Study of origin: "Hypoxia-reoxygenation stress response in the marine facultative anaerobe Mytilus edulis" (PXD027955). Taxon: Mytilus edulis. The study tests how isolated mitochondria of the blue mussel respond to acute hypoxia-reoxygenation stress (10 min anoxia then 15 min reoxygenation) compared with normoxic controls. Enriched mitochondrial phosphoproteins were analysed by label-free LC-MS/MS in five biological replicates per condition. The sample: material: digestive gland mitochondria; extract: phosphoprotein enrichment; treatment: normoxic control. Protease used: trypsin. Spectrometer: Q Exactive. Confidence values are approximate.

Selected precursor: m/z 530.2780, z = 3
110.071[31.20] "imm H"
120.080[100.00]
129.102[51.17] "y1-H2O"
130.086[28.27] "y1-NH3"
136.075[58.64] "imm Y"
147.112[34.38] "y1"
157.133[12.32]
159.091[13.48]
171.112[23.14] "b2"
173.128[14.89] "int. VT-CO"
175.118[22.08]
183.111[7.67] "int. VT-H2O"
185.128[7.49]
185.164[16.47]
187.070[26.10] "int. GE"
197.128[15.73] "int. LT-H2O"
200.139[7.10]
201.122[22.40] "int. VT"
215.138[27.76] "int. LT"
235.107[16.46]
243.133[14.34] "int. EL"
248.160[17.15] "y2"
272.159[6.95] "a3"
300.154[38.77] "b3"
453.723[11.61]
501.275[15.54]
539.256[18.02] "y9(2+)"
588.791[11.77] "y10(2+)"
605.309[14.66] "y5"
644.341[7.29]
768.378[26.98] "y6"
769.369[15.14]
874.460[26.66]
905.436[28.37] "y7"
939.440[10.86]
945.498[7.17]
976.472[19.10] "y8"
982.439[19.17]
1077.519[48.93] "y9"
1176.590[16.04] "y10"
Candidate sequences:
* LGELVTAHYEDLTK, almost certain
Error: -1.4 ppm
Explained intensity: 66%
Order taken from the database: L1-G2, E10-L12